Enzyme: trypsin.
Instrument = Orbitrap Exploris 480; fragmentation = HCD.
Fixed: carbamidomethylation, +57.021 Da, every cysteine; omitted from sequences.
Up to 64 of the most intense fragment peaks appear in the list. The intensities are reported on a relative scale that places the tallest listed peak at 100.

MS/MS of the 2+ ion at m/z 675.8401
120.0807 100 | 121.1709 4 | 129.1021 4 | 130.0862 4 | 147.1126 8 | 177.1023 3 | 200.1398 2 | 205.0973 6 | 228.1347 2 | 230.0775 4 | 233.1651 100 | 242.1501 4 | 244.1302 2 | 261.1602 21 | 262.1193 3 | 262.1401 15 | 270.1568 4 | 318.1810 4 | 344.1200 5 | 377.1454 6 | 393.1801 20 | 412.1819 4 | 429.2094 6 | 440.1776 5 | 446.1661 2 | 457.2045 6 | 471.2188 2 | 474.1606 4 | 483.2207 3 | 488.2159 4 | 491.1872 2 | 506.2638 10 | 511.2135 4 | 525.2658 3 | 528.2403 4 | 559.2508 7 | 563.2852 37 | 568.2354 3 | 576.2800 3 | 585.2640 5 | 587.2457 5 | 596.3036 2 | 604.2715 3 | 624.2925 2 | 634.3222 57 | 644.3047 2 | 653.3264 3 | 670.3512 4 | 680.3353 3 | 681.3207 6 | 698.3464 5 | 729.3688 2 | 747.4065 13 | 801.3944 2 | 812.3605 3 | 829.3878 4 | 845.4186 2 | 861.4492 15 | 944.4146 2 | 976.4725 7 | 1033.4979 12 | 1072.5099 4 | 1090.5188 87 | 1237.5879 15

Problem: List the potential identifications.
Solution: LFGGDNIAGLMDK (0.99)

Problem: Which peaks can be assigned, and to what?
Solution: y1 at 147.1126 | y2 at 262.1401 | y3 at 393.1801 | y4 at 506.2638 | y5 at 563.2852 | y6 at 634.3222 | y7 at 747.4065 | y8 at 861.4492 | y9 at 976.4725 | y10 at 1033.4979 | y11 at 1090.5188 | y12 at 1237.5879 | b2 at 261.1602 | b3 at 318.1810 | b6 at 604.2715 | b9 at 845.4186 | y1-H2O at 129.1021 | y1-NH3 at 130.0862 | y2-H2O at 244.1302 | b6-NH3 at 587.2457 | b11-NH3 at 1072.5099 | a2 at 233.1651 | a6 at 576.2800 | int FG-CO at 177.1023 | int NI-CO at 200.1398 | int FG at 205.0973 | int NI at 228.1347 | int DN at 230.0775 | int IAG at 242.1501 | int FGG at 262.1193 | int GGDN at 344.1200 | int FGGD at 377.1454 | imm(F) at 120.0807

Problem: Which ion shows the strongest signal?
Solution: m/z 120.0807 is labelled imm(F), which refers to the immonium ion of phenylalanine.

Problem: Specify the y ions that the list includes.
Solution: y1, y2, y3, y4, y5, y6, y7, y8, y9, y10, y11 and y12.